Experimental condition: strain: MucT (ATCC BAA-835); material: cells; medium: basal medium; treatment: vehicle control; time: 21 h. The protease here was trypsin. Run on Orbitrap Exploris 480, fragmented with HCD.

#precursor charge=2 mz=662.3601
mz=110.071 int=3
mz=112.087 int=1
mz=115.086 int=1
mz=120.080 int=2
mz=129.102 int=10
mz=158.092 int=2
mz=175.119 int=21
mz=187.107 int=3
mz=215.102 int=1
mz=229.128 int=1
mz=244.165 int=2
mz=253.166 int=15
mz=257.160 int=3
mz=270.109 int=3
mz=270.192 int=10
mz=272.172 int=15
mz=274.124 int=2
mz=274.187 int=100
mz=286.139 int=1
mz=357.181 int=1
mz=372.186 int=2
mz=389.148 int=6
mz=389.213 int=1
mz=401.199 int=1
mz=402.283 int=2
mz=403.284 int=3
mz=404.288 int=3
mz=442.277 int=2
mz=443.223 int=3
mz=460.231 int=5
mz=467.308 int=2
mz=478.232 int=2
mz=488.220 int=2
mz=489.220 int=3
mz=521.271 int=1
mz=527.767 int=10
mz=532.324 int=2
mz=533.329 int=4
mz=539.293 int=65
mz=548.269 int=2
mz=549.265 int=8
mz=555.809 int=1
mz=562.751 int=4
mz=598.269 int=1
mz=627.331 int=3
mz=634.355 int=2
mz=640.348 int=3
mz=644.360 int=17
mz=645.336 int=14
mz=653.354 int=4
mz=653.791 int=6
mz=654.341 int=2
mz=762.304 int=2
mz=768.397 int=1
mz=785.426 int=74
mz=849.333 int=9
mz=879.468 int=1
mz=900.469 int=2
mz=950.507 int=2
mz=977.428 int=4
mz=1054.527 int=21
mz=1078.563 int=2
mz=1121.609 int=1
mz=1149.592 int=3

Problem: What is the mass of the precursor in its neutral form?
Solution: Computed: 1322.706 Da. Method: (m/z − 1.00728) × 2.

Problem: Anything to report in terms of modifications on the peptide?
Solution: No modification to report.

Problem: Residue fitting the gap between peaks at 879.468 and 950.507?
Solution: Gap: 71.039 | Match: alanine (A) | Residue mass: 71.037

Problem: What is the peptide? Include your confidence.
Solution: LRPGDPATAAQAR - confident

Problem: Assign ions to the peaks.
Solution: 112.087 immonium R-NH3, 158.092 y1-NH3+, 175.119 y1+, 229.128 y2-NH3+, 253.166 b2-NH3+, 270.109 internal PGD, 270.192 b2+, 372.186 internal TAAQ, 527.767 y11++, 539.293 b5+, 653.354 prec-H2O++, 768.397 y8-NH3+, 785.426 y8+, 879.468 b9+, 950.507 b10+, 1054.527 y11+, 1078.563 b11+, 1121.609 a12+, 1149.592 b12+